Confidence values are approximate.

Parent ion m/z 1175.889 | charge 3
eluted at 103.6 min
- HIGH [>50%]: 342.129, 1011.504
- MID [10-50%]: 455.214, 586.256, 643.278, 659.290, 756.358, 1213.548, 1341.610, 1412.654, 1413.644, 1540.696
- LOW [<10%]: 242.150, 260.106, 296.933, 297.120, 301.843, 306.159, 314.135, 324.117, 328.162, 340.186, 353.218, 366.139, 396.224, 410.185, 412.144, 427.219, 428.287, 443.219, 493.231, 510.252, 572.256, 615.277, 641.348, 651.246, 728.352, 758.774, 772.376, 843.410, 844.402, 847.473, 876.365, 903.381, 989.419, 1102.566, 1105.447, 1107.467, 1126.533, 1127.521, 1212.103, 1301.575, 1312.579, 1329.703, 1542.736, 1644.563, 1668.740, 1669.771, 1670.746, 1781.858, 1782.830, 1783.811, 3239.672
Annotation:
306.159 y2
443.219 y3
572.256 y4
659.290 y5
772.376 y6
843.410 y7
1011.504 y9
1126.533 y10
1213.548 y11
1341.610 y12
1412.654 y13
1540.696 y14
1781.858 y16
342.129 b3
455.214 b4
586.256 b5
643.278 b6
756.358 b7
903.381 b8
1105.447 b10
1301.575 b12
324.117 b3-H2O
314.135 a3
427.219 a4
615.277 a6
242.150 internal-LQ
260.106 internal-MQ
328.162 internal-QQA
340.186 internal-PEI
353.218 internal-PAAL
Peptide call: DPEIMGIM[Oxidation]SDPVMQAILQQAQSDPAALSEHMR (confidence 98%)
Bonds covered: 21 of 31
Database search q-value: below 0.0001
Precursor neutral mass: 3524.645 Da
Order not fixed by the main ion series: D1-E3, S9-D10, P11-V12, M13-I16, L17-Q18, P24-A25, M31-R32

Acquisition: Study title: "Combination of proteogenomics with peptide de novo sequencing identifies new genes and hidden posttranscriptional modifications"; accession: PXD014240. The specimen is from Sordaria macrospora. Sample conditions: strain: R19027 (wild type); genotype: wild type; genome: PRJNA391581; material: mycelium; time: 7 days; medium: BMM liquid medium; method: trypsin digestion, pH 8. Digestion of the proteins employed trypsin.